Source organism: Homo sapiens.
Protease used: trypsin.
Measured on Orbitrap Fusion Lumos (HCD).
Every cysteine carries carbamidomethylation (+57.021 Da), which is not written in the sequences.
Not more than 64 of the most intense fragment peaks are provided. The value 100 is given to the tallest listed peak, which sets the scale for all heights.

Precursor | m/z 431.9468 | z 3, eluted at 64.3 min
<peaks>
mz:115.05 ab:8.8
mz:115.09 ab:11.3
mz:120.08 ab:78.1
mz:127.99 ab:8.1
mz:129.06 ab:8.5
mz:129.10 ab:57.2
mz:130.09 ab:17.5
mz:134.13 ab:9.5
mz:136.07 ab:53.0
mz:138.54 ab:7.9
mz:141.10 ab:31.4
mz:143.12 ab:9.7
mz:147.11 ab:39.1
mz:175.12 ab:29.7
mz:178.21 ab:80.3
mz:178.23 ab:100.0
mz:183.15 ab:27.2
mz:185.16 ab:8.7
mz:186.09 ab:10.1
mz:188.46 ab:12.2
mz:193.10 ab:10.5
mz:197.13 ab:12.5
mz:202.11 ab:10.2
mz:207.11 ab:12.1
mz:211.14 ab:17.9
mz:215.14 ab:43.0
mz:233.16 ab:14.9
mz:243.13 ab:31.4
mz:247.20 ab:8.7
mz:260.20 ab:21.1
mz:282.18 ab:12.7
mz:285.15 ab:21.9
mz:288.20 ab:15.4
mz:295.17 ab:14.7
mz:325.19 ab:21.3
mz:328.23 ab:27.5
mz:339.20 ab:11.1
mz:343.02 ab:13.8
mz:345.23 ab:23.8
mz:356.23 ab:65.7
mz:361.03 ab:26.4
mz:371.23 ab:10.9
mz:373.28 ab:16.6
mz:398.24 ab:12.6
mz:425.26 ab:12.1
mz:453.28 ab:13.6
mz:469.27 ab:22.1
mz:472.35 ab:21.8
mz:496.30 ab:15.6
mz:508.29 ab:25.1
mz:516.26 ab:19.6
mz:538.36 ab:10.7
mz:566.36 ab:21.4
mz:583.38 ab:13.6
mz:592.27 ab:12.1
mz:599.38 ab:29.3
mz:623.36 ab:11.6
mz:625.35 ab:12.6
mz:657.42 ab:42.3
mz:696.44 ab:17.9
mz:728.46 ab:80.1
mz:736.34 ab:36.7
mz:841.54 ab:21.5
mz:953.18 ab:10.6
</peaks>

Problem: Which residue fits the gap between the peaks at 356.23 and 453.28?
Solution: Observed difference: 97.05. Matching residue: proline (P). Residue mass: 97.05.

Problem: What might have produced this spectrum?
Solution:
#1 K[+114.0429]LPLAGQVLLK (99%)

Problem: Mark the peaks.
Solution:
* 129.10 = y1-18
* 130.09 = y1-17
* 147.11 = y1
* 260.20 = y2
* 282.18 = internal PLA
* 285.15 = internal GQV
* 328.23 = a2
* 339.20 = b2-17
* 356.23 = b2
* 373.28 = y3
* 398.24 = internal GQVL
* 453.28 = b3
* 472.35 = y4
* 566.36 = b4
* 583.38 = y5-17
* 657.42 = y6
* 728.46 = y7
* 841.54 = y8

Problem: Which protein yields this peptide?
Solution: Insulin-like growth factor 2 mRNA-binding protein 2 (IGF2BP2, Q9Y6M1), residues 27 to 37.

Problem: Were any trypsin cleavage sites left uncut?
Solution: No site was missed.

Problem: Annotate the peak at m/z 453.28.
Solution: That's b3 at m/z 453.28, in other words the first 3 residues (KLP), charge 1+.

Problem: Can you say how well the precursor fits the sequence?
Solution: Using the theoretical m/z of 431.9466, one obtains an error of +0.4 ppm.